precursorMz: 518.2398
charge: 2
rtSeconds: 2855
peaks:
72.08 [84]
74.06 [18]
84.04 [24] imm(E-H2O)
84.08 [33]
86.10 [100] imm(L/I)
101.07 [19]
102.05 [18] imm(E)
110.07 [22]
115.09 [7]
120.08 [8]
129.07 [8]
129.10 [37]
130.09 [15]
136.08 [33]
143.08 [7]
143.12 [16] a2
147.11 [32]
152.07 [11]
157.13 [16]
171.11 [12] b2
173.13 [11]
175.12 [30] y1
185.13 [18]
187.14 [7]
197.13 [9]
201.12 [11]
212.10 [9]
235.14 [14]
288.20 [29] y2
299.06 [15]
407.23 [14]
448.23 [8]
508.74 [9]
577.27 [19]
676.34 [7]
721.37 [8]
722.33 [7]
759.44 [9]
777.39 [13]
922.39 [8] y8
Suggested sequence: LGADM(+15.99)EDLR (90%)
Formula: C41H70N12O17S
Calculated mass: 1034.4703 Da
Error: -5.0 ppm
Matched intensity: 31%
Bonds covered: 4 of 8
Source protein: Apolipoprotein E (Apoe, P08226)
Species: Mus musculus
Stretches of unproven order: A3-D7
Looks chimeric with: QETVEC(+57.02)LR (2+, m/z 517.75): 448.23 y3 | 577.27 y4 | 676.34 y5 | 777.39 y6

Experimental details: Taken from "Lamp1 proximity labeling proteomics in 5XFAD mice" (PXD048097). The biological source of the sample is Mus musculus. Conditions of this sample: treatment: proximity labeling with Lamp1 bait. Peptides were produced with trypsin as the protease. The instrument in this experiment was Q Exactive; ions were fragmented by HCD.